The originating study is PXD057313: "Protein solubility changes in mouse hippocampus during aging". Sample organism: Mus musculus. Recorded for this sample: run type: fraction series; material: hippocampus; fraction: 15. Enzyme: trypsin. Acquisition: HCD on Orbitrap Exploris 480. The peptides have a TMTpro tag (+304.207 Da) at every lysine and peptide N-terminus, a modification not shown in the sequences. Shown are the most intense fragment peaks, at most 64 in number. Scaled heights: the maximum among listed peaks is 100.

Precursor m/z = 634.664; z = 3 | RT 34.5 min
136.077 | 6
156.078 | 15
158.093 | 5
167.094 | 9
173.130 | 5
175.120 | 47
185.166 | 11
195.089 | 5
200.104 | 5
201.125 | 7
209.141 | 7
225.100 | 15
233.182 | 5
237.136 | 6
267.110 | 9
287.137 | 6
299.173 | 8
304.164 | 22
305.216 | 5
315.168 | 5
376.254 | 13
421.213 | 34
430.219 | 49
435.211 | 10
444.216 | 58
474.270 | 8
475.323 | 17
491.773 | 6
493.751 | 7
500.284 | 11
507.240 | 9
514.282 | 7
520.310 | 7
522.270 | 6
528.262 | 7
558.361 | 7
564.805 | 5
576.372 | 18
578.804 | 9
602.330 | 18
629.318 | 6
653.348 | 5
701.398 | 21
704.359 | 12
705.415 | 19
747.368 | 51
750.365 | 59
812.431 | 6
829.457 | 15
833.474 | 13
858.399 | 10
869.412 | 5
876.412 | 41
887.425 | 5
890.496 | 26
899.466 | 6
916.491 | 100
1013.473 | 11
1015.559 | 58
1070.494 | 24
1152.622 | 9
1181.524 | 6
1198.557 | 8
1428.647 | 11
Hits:
1. TNDDHVSQVQAVER, 0.99
Modified residues: only the fixed ones; Molecular formula: C72[13C]7H129N23[15N]2O29; Theoretical neutral mass: 1900.9564 Da; Explained intensity: 50%; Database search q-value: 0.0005; From protein: IQ motif and SEC7 domain-containing protein 2 (Iqsec2, Q5DU25); Residues: 933-946
Labelled peaks: 916.491 [y8], 750.365 [b4], 444.216 [b5^2], 1015.559 [y9], 175.120 [y1], 304.164 [y2], 701.398 [y6], 602.330 [y5], 829.457 [y7], 435.211 [b5-H2O^2], 1152.622 [y10], 299.173 [int VQA], 474.270 [y4], 209.141 [int HV-CO], 493.751 [b6^2], 520.310 [b2], 528.262 [b7-H2O^2], 899.466 [y8-NH3], 237.136 [int HV], 287.137 [y2-NH3], 812.431 [y7-NH3], 315.168 [int VSQ], 305.216 [cleaved tag], 158.093 [y1-NH3], 869.412 [b5-H2O], 200.104 [int QA], 887.425 [b5]
Probable co-eluting peptide: AVTEQGHELSNEER (3+), giving 475.323 [b2], 576.372 [b3], 705.415 [b4], 747.368 [y6], 833.474 [b5], 876.412 [y7], 890.496 [b6], 1013.473 [y8], 1070.494 [y9], 1198.557 [y10], 1428.647 [y12]